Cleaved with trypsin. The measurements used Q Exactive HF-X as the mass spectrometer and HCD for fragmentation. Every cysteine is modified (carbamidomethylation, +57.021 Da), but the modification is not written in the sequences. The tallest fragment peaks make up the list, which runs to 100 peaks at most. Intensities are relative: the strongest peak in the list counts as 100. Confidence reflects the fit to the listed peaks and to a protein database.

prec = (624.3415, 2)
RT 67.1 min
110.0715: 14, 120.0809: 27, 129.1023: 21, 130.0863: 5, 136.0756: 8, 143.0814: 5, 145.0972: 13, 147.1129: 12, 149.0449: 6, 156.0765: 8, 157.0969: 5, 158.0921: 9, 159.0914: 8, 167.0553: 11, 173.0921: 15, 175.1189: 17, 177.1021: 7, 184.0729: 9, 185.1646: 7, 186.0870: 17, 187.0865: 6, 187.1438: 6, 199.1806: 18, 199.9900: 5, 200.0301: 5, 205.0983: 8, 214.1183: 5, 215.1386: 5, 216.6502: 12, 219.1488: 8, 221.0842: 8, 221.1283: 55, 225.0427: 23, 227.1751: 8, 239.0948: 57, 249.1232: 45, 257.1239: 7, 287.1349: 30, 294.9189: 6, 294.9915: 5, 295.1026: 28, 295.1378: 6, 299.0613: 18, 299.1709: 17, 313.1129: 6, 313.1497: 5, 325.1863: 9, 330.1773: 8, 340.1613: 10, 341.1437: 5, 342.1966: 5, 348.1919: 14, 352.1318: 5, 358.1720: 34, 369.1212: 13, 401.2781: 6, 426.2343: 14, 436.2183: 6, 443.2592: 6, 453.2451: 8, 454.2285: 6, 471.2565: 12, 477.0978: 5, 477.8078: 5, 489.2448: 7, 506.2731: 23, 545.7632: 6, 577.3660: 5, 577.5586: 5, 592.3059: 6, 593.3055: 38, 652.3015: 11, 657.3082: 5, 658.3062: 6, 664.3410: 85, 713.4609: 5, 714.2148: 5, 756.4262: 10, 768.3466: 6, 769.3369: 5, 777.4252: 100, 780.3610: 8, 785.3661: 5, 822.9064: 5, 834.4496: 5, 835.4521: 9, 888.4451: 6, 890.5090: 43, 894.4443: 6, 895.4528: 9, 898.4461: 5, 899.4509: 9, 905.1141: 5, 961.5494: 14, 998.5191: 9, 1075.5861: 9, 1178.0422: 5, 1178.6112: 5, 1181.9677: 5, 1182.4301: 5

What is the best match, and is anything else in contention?
TANALLASPSFR
P(correct): 99%

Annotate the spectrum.
immonium F	120.08
a2	145.10
y1-NH3	158.09
b2	173.09
y1	175.12
int(ANA)	257.12
b3	287.13
int(NAL)	299.17
a4	330.18
b4-H2O	340.16
b4-NH3	341.14
b4	358.17
a5	443.26
b5-H2O	453.25
b5-NH3	454.23
b5	471.26
y4-NH3	489.24
y4	506.27
y5	593.31
y6	664.34
y7	777.43
y8	890.51
y9	961.55
y10	1075.59

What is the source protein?
Sodium/hydrogen exchanger (A0A0F7SQ94), residues 546 to 557.

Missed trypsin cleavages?
None.

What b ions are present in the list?
b2, b3, b4 and b5.

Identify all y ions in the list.
y1, y4, y5, y6, y7, y8, y9 and y10.